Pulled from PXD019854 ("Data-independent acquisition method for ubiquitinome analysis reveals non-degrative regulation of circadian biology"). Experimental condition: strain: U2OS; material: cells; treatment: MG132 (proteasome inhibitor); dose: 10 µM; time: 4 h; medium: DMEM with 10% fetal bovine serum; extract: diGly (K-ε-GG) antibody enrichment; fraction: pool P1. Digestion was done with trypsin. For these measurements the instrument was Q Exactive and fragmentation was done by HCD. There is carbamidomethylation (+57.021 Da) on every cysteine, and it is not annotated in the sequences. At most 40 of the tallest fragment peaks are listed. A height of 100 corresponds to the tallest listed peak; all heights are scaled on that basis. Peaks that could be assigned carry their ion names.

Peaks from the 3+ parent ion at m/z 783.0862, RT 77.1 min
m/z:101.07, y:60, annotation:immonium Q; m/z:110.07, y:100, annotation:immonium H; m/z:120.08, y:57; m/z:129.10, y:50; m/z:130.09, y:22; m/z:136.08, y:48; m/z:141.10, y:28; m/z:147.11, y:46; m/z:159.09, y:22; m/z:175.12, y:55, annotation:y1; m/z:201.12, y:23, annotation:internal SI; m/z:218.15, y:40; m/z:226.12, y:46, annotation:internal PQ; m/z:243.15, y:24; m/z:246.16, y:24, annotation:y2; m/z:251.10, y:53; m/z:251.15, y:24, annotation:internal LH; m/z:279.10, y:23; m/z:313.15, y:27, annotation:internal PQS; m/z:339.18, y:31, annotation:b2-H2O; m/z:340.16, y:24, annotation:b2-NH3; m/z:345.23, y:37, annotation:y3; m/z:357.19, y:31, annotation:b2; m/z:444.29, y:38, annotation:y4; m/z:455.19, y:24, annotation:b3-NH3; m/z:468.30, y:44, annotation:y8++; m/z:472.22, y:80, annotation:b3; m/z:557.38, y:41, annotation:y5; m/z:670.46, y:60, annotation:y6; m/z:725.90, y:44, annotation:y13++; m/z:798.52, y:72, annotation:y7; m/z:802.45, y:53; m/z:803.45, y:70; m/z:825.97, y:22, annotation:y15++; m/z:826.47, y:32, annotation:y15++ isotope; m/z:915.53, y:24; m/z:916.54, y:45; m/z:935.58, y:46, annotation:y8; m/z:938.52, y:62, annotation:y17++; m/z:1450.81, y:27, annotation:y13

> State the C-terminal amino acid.
R, arginine.

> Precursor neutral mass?
2346.237 Da, found by subtracting 1.00728 from the m/z and multiplying the difference by 3.

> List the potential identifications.
K(gg)NDPQSITADDLHQLLVVAR 99%

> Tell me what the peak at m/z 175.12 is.
At m/z 175.12: y1, corresponding to the last residue (R), charge 1+.

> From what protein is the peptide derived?
Mini-chromosome maintenance complex-binding protein (MCMBP, Q9BTE3), residues 582 to 601.

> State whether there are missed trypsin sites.
It has none.

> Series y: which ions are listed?
y1, y2, y3, y4, y5, y6, y7, y8, y13, y15 and y17.